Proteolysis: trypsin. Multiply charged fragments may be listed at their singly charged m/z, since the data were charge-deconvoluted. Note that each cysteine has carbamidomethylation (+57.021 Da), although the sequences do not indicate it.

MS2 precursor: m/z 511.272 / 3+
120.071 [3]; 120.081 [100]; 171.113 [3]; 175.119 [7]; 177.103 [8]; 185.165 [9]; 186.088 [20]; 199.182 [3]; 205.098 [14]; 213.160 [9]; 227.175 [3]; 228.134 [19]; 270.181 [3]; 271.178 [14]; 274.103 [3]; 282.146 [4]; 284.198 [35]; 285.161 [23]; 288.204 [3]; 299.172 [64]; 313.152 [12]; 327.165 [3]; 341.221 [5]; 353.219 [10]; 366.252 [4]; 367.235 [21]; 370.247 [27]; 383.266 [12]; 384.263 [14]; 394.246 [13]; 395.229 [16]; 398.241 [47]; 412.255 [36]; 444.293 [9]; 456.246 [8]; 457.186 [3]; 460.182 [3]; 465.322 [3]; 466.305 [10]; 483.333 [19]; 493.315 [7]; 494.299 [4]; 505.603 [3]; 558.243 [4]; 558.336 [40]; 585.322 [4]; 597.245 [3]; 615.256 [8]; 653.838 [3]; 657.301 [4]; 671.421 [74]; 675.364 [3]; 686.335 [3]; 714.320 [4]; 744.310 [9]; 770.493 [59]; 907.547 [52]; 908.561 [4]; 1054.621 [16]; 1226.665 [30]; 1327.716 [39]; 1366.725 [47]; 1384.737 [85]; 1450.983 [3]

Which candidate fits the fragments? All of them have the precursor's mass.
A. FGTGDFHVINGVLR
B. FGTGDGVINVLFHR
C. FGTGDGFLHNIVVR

Result: A, FGTGDFHVINGVLR. Ion types: b and y; matched: 13 for A, 7 for B and 7 for C.

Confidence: 99%
Assignments: 120.081 is F immonium, 175.119 is y1, 177.103 is a2, 185.165 is int(VI-CO), 205.098 is b2, 213.160 is int(VI), 228.134 is int(IN), 270.181 is int(GVL), 271.178 is y2-NH3, 274.103 is int(TGD), 288.204 is y2, 370.247 is y3-NH3, 444.293 is y4, 457.186 is int(GDFH), 460.182 is b5-H2O, 505.603 is precursor-NH3(3+), 558.336 is y5, 585.322 is y10(2+), 671.421 is y6, 744.310 is b7-H2O, 770.493 is y7, 907.547 is y8, 1054.621 is y9, 1226.665 is y11, 1327.716 is y12, 1366.725 is y13-H2O, 1384.737 is y13